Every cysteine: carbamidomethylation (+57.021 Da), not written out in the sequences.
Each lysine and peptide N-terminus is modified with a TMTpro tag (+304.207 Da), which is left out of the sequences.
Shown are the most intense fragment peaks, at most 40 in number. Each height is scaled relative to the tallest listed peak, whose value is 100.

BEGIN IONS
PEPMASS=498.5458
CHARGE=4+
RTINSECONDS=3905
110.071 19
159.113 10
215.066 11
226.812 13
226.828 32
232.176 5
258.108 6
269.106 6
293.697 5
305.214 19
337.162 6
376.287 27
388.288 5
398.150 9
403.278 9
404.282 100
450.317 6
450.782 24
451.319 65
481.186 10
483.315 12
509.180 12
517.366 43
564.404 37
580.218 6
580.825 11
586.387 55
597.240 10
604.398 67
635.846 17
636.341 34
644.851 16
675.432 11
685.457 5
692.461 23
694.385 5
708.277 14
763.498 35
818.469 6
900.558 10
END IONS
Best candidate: VISVQEMHAQIK - 99%
Calculated monoisotopic mass: 1990.1531 Da
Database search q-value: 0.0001
Observed mass: 1990.154 Da
Matched peaks: {"451.319": "y1", "564.404": "y2", "692.461": "y3", "763.498": "y4", "900.558": "y5", "450.782": "y5++", "580.825": "y7++", "644.851": "y8++", "694.385": "y9++", "404.282": "b1", "517.366": "b2", "604.398": "b3", "675.432": "y3-NH3", "635.846": "y8-H2O++", "636.341": "y8-NH3++", "586.387": "b3-H2O", "685.457": "b4-H2O", "376.287": "a1", "258.108": "int. QE", "269.106": "int. MH", "337.162": "int. HAQ", "398.150": "int. EMH", "110.071": "H immonium", "305.214": "tag ion"}

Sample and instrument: Proteolysis: trypsin. MS instrument: Orbitrap Fusion Lumos.